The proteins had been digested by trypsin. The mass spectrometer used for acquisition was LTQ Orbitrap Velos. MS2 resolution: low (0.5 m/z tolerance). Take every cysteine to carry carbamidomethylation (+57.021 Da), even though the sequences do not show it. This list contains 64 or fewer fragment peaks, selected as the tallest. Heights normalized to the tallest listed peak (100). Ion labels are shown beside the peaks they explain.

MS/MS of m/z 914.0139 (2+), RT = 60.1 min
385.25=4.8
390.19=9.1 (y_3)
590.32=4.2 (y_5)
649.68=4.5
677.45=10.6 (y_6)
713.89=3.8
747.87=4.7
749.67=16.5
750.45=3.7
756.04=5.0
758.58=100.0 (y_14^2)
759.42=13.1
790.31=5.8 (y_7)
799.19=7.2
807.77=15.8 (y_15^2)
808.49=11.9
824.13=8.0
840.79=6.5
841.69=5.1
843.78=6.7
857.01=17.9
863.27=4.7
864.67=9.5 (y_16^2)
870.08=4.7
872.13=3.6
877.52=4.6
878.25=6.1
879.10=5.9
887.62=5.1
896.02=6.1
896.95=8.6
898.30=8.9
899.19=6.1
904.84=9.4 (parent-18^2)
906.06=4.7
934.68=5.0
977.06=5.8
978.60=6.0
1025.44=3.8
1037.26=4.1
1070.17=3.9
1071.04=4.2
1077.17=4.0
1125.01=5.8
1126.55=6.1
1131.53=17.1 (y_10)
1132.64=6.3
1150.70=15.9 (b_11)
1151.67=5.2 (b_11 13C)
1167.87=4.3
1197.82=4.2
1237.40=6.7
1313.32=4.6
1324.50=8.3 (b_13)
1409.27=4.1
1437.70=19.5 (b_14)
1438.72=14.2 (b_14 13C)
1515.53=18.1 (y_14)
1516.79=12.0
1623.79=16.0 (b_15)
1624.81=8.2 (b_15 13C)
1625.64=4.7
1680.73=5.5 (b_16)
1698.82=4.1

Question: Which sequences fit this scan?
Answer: VLVPATDRNALSSLWGK - high